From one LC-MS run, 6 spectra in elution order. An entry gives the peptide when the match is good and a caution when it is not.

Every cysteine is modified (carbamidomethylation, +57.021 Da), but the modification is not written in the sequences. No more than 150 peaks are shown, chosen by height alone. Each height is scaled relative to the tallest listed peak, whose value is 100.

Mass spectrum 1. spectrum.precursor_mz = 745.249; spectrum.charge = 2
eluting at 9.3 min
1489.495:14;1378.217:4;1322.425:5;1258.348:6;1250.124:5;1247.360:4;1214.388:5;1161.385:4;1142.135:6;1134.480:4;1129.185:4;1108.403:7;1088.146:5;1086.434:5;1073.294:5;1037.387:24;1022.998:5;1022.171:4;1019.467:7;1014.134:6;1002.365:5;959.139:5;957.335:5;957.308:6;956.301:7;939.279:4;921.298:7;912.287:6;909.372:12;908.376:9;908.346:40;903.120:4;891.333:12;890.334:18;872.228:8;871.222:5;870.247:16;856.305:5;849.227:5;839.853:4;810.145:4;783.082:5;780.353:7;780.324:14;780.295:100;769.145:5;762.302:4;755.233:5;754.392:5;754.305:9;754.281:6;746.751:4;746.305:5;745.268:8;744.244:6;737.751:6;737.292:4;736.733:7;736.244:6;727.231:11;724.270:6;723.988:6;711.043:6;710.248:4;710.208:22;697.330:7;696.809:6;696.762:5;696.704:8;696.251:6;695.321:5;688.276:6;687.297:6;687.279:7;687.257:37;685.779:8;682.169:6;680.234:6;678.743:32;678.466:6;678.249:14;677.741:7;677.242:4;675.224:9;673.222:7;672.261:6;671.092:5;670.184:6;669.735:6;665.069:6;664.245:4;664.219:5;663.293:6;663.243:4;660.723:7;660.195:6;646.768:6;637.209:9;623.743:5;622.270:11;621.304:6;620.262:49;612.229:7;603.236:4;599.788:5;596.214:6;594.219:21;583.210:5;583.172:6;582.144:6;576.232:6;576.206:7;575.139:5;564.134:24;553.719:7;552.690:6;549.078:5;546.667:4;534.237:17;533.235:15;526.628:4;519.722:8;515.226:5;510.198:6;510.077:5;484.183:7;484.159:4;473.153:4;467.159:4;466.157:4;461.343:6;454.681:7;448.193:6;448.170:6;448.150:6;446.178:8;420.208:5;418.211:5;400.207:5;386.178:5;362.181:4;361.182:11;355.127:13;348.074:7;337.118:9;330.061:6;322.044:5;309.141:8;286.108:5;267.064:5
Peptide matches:
1. [Gln->pyro-Glu]-QSSS[Phospho]EQCSDGEGR - 55%
2. [Gln->pyro-Glu]-QS[Phospho]SSEQCSDGEGR - 20%
3. [Gln->pyro-Glu]-QSS[Phospho]SEQCSDGEGR - 20%
The site of the modification is ambiguous.
Fragment matches for the first candidate: 286.11 b3, 355.13 b4-H3PO4, 361.18 y3, 418.21 y4, 454.68 y8^2, 484.16 b5-H3PO4, 510.20 y9-H2O^2, 515.23 y5-H2O, 533.24 y5, 553.72 y10-H3PO4^2, 564.13 b5-H2O, 582.14 b5, 603.24 y6-NH3, 612.23 b6-H3PO4, 620.26 y6, 637.21 y11-H2O^2, 696.25 parent-H3PO4^2, 710.21 b6, 736.24 parent-H2O^2, 736.73 parent-NH3^2, 780.30 y7, 870.25 b7, 890.33 y8-H2O, 891.33 y8-H2O isotope, 908.35 y8, 1037.39 y9, 1258.35 b11, 1489.50 parent

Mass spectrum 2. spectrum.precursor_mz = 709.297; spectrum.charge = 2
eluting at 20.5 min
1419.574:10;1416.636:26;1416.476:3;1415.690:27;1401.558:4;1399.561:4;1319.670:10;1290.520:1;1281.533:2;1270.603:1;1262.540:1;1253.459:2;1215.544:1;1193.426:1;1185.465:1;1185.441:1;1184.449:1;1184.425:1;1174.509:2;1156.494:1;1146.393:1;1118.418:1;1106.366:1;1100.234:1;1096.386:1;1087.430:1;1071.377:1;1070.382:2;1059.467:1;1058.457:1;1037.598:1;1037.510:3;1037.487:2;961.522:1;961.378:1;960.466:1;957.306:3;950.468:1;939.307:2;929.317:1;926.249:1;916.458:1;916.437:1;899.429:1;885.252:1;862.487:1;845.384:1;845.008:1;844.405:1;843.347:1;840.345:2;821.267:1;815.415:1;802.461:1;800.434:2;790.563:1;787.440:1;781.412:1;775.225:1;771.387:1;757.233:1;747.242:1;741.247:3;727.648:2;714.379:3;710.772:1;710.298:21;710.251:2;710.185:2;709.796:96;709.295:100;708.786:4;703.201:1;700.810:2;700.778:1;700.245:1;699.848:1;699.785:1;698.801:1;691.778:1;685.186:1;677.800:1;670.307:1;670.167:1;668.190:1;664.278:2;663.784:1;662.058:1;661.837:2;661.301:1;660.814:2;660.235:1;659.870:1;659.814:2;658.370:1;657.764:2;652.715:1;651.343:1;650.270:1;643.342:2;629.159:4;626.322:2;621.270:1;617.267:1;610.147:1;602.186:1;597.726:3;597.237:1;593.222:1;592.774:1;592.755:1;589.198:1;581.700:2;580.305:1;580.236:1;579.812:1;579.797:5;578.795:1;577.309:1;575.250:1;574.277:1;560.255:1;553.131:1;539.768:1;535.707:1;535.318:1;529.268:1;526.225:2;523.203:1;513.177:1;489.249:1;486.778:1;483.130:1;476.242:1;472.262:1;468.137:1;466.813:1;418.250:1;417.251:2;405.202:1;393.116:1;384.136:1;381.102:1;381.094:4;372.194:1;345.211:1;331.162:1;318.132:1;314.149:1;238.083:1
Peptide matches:
1. HY[Phospho]SCISELNSK - 90%
Molecular formula: C56H89N16O23PS
Backbone bonds with an ion: 6 of 10
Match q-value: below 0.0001
Fragment matches: 331.16 y3-NH3, 381.09 b2, 468.14 b3, 535.71 b8^2, 610.15 b4-H2O, 700.78 parent-NH3^2, 709.30 parent^2, 709.80 parent^2 isotope, 710.30 parent^2 2nd isotope, 741.25 b5, 939.31 b7-H2O, 950.47 y8, 957.31 b7, 1037.49 y9, 1070.38 b8, 1071.38 b8 isotope, 1184.45 b9, 1253.46 b10-H2O, 1262.54 y10-H2O

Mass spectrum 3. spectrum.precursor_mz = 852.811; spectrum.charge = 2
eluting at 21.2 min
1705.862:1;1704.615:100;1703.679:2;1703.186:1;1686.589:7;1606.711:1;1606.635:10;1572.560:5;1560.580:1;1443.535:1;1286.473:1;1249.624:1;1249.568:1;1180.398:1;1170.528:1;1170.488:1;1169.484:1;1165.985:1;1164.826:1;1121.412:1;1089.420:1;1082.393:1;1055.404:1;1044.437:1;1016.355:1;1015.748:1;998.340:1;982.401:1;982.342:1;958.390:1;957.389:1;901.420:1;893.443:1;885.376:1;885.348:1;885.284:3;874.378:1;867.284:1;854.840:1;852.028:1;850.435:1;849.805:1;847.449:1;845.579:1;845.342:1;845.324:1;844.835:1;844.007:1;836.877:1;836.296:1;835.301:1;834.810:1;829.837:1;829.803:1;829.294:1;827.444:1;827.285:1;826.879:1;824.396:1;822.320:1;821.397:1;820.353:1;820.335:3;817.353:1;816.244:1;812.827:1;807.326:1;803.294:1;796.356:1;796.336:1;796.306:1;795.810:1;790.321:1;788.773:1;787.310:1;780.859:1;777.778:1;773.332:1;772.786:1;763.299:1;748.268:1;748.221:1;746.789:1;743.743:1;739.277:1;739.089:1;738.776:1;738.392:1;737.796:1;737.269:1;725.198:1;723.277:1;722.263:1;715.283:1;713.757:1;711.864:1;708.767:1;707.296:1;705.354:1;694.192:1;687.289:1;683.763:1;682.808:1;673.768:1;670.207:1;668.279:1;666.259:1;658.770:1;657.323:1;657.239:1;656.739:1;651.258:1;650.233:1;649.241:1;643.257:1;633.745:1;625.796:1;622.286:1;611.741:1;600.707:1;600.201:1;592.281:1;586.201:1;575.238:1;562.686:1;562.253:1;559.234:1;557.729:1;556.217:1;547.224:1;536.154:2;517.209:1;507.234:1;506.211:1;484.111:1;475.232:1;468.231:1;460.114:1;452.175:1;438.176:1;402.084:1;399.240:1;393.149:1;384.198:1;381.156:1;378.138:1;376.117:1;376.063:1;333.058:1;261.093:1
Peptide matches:
1. GSSHS[Phospho]PDHPGCLMEN - 80%
Fragment matches: 376.12 y3-NH3, 393.15 y3, 438.18 b5-H3PO4, 536.15 b5, 600.20 b11^2, 600.71 b11^2 isotope, 649.24 y5-NH3, 656.74 b12^2, 657.24 b12^2 isotope, 666.26 y5, 722.26 b13^2, 723.28 y6, 737.27 y12^2, 737.80 b14-H3PO4^2, 748.22 b7, 777.78 b14-H2O^2, 787.31 b8-H3PO4, 803.29 y7-NH3, 820.34 y7, 867.28 b8-H2O, 885.28 b8, 957.39 y8, 982.34 b9, 1055.40 y9-NH3, 1169.48 y10, 1170.49 y10 isotope, 1443.54 b13, 1560.58 y13, 1572.56 b14, 1704.62 parent

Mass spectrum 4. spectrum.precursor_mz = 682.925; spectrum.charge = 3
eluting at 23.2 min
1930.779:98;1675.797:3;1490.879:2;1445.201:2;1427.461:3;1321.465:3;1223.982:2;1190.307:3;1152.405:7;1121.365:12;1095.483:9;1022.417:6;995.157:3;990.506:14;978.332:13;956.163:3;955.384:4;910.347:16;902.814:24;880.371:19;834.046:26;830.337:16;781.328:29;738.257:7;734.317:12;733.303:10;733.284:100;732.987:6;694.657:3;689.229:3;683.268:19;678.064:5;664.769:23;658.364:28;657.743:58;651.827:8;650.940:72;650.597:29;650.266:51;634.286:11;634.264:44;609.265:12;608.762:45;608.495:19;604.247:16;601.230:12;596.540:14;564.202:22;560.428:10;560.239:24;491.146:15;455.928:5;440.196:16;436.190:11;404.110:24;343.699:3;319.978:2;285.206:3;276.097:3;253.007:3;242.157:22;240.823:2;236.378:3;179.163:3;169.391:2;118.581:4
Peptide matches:
1. KNDMDEPPS[Phospho]GDFGGDEEK - 90%
Molecular formula: C80H120N21O38PS
Backbone bonds with an ion: 6 of 17
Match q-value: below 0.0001
Fragment matches: 491.15 internal-DMDE, 560.24 y11-H3PO4^2, 604.25 b5, 608.76 y12-H3PO4^2, 609.27 y12-H3PO4^2 isotope, 634.26 y6, 650.27 parent-H3PO4^3, 650.60 parent-H3PO4^3 isotope, 657.74 y12^2, 733.28 b6, 781.33 y7, 830.34 b7, 902.81 y16^2, 910.35 b8-NH3, 1022.42 y10-H3PO4

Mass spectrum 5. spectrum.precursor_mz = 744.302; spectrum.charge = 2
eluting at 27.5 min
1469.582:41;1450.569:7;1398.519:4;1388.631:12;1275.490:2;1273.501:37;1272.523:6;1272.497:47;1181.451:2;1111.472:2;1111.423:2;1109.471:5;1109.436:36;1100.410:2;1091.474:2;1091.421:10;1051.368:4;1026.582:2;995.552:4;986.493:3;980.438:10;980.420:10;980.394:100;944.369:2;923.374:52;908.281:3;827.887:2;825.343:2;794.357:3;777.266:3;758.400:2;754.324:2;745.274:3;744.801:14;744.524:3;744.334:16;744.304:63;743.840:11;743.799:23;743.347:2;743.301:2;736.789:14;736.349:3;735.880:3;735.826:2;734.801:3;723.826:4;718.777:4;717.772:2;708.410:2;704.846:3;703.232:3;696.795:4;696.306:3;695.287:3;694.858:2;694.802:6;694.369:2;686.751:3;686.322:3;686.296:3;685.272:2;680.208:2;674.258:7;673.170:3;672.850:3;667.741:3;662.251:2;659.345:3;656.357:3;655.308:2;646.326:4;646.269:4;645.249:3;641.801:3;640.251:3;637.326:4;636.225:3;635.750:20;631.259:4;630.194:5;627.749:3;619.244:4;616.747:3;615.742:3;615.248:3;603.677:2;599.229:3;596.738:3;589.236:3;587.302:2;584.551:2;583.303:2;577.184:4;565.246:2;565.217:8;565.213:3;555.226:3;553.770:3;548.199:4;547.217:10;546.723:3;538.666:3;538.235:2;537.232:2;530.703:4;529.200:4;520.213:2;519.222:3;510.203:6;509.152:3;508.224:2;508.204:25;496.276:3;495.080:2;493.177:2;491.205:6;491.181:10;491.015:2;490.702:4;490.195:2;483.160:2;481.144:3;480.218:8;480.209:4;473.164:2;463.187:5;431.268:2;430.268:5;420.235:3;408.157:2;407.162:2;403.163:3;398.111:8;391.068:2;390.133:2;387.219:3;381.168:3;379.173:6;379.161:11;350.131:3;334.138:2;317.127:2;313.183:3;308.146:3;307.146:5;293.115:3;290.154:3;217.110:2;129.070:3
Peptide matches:
1. TNYEGPYY[Phospho]ICK - 90%
2. TNYEGPY[Phospho]YICK - 10%
The site of the modification is ambiguous.
Molecular formula: C64H91N14O23PS
Backbone bonds with an ion: 6 of 10
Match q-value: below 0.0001
Fragment matches for the first candidate: 293.12 internal-YE, 307.15 y2, 379.16 b3, 480.21 a4, 490.20 b4-H2O, 490.70 y7^2, 491.18 b4-NH3, 508.20 b4, 537.23 a5, 547.22 b5-H2O, 548.20 b5-NH3, 555.23 y8^2, 565.22 b5, 627.75 y9-H2O^2, 645.25 b6-NH3, 685.27 y10-NH3^2, 744.30 parent^2, 744.80 parent^2 isotope, 777.27 internal-PYY[Phospho]IC, 825.34 b7, 923.37 y6, 980.39 y7, 1091.42 y8-H2O, 1109.44 y8, 1181.45 b9, 1272.50 y9, 1273.50 y9 isotope

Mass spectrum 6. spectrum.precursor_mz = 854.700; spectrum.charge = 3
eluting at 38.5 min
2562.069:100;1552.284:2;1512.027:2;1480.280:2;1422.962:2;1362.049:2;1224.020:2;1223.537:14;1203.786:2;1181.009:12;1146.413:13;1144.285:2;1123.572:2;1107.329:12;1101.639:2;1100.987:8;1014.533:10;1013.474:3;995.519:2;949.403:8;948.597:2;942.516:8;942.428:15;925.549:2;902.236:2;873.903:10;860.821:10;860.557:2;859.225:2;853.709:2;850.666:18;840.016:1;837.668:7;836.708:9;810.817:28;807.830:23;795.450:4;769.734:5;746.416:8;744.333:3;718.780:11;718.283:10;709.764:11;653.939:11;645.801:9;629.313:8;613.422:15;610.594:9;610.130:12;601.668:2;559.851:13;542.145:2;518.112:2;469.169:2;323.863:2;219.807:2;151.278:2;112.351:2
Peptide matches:
1. CTTDENKVPY[Phospho]FNAPVY[Phospho]LENK - 60%
Fragment matches: 709.76 b11-NH3^2, 718.28 b11^2, 718.78 b11^2 isotope, 807.83 y12^2, 810.82 b13^2, 942.43 y7, 1013.47 y8

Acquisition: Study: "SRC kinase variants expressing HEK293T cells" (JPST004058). The sample analysed here came from Homo sapiens. Sample details: strain: HEK293T; material: cell lysate; extract: TiO2 phosphopeptide enrichment. Enzyme: trypsin.